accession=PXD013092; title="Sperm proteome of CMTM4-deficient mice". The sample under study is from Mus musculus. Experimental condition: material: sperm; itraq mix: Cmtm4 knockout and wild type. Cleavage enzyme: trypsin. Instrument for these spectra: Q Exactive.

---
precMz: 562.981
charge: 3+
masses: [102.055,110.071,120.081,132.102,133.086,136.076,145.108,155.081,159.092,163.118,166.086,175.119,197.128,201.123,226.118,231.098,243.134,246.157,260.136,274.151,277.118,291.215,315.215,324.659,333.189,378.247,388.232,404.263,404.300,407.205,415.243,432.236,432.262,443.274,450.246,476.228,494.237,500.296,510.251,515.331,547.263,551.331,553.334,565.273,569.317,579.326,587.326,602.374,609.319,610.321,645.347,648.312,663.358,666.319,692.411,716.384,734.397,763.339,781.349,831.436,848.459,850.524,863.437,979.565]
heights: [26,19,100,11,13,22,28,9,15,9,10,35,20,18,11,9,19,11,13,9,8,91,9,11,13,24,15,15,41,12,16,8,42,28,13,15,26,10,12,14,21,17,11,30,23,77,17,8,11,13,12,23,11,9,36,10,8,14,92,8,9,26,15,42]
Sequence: [+144.1021]-STVFLFSDNQIK[+144.1021] [0.99]
Modifications: an iTRAQ 4-plex tag on the N-terminus and an iTRAQ 4-plex tag on K12
Formula: C72[13C]6H123N17[15N]2O22
Theoretical neutral mass: 1685.9232 Da
Intensity explained: 36%
Bonds covered: 7 of 11
Protein match: Dynein axonemal heavy chain 3 (Dnah3, Q8BW94)
Residues: 2453-2464
Species: Mus musculus
Order taken from the database: S1-T2, S7-Q10
Peak identities:
| m/z | ion |
|---|---|
| 120.081 | imm F |
| 145.108 | whole tag |
| 291.215 | y1 |
| 333.189 | b2 |
| 404.263 | a3 |
| 404.300 | y2 |
| 432.262 | b3 |
| 515.331 | y3-NH3 |
| 551.331 | a4 |
| 579.326 | b4 |
| 692.411 | b5 |
| 831.436 | y6-NH3 |
| 848.459 | y6 |